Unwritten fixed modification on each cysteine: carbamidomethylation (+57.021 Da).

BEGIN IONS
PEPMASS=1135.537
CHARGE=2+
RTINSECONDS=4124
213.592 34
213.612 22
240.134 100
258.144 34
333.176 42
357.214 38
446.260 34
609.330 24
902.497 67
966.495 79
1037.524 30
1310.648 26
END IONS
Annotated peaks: {"y3": 333.176, "y4": 446.260, "y8": 966.495, "y9": 1037.524, "b3": 258.144, "b4": 357.214, "y8-CH4SO": 902.497, "b3-H2O": 240.134}
Interpretation: GTVVIGEGEM[Oxidation]DEAPM[Oxidation]LYIGEK
ID confidence: 90%
PTMs: oxidation on M10 and oxidation on M15
Theoretical neutral mass: 2269.0494 Da
Intensity explained: 80%
Cleavages seen: 6 of 20
Observed mass: 2269.059 Da
Order not shown by the fragments: G1-V3, I5-E12, P14-Y17, G19-K21

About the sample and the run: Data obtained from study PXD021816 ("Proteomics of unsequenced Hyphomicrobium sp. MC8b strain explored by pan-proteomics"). Material from Hyphomicrobium sp. MC8b was analysed. Conditions of this sample: strain: MC8b; material: cells; medium: mineral minimal medium; time: exponential phase; genome: PRJEB40967. Proteolysis: trypsin. The instrument was Q Exactive HF.